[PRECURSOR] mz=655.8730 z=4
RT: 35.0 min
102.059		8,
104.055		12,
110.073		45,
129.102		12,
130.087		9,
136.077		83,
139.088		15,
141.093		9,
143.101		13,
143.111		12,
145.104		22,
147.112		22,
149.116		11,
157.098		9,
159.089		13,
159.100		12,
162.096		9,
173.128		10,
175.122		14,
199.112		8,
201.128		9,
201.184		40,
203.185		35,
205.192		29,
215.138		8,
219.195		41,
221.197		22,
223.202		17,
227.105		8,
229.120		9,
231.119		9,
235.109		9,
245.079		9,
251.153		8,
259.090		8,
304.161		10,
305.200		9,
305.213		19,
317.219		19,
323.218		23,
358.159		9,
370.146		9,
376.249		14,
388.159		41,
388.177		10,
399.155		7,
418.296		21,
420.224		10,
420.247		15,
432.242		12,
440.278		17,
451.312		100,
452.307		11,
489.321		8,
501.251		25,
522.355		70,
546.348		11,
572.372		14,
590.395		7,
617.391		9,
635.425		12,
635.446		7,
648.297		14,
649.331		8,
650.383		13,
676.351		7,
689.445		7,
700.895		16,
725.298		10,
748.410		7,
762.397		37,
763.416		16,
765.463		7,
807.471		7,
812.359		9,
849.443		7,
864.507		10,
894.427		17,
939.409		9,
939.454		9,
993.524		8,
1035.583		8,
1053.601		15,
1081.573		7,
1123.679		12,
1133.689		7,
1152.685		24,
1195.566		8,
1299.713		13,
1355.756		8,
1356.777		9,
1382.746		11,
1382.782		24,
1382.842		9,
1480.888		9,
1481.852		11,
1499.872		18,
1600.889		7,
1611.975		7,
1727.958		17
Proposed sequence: [+304.2054]-DK[+304.2054]NSVFTVLDEEIAK[+304.2054] 0.90
Formula: C96[13C]21H194N27[15N]3O36
Precursor error: -9.9 ppm
Share of listed intensity explained: 24%
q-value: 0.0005
Taxon: Felis catus
Residues the ladder does not order: K2-S4, L9-D10
Ions assigned: 451.312: y1; 522.355: y2; 1152.685: b5; 1382.782: b7-H2O; 305.213: whole tag; 1499.872: b8; 1727.958: b10; 700.895: b7²⁺; 1053.601: b4; 420.247: b1; 650.383: b6²⁺; 1481.852: b8-H2O; 864.507: b10²⁺; 358.159: internal LDE; 993.524: b12²⁺; 635.446: y3

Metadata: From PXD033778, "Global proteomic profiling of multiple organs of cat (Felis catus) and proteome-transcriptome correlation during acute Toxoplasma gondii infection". In terms of species, the sample is from Felis catus. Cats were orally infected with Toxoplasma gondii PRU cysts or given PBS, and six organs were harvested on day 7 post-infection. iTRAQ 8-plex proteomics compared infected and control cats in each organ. Proteolytic enzyme: trypsin. Data were collected on TripleTOF 5600.